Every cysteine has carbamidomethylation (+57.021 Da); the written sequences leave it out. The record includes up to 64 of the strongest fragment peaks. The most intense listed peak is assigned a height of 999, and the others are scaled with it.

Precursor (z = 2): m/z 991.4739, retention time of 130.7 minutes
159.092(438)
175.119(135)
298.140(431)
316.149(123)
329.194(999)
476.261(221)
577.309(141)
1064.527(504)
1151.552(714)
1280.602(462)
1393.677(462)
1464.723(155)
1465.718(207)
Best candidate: DSLMAALESGAEMVTFPGR [99%]
Theoretical neutral mass: 1980.9285 Da | Mass error: +2.4 ppm | Matched intensity: 91% | Protein: Cysteine desulfurase (Pden_3963, A1B935) | Residues: 234-252 | Species: Paracoccus denitrificans | Precursor neutral mass: 1980.933 Da | Order not fixed by the main ion series: D1-L3, M4-A5, G10-V14, P17-G18
Peak identities:
175.12  y1
298.14  b3-H2O
316.15  b3
329.19  y3
476.26  y4
577.31  y5
1064.53  y10
1151.55  y11
1280.60  y12
1393.68  y13
1464.72  y14
1465.72  y14 iso1

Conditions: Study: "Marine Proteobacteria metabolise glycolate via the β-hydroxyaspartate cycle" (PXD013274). The material is from Paracoccus denitrificans PD1222. Peptides were generated by digestion with trypsin. Spectra were acquired on Q Exactive.